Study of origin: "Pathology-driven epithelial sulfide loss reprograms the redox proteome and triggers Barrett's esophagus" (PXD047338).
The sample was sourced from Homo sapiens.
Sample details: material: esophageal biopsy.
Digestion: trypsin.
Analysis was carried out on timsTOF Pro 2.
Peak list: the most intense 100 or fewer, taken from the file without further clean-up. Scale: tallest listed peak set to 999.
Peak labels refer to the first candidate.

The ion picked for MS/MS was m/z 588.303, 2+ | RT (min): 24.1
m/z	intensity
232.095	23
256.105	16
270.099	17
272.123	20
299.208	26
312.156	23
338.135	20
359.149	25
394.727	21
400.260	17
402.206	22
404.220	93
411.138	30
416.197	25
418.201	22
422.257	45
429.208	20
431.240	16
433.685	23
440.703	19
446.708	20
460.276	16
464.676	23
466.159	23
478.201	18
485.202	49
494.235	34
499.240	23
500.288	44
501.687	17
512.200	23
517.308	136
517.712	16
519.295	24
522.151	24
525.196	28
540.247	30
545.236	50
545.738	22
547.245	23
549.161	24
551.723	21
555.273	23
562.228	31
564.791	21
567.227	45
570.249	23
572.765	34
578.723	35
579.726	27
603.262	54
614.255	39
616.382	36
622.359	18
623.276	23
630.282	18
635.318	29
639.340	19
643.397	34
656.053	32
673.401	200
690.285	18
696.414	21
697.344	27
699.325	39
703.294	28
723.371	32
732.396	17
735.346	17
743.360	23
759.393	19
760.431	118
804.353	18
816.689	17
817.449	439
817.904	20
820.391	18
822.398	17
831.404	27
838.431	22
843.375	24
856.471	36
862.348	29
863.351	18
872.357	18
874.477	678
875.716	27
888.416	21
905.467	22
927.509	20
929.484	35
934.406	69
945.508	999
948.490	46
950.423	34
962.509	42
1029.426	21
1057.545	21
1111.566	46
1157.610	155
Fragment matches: 359.149 b4+, 404.220 y3+, 485.202 b6-H2O+, 500.288 y4-NH3+, 517.308 y4+, 616.382 y5+, 673.401 y6+, 760.431 y7+, 817.449 y8+, 856.471 y9-H2O+, 874.477 y9+, 927.509 y10-H2O+, 945.508 y10+, 1057.545 y11-NH3+
Proposed peptide: TEAGGSGVLQTR (very strong)
Modifications: none; Elemental formula: C47H82N16O19; Explained intensity: 55%; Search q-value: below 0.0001; Source protein: EH domain-binding protein 1-like protein 1 (EHBP1L1, Q8N3D4); Position in protein: 656-667; Taxon: Homo sapiens; Residues whose order the peaks leave open: T1-E2, Q10-R12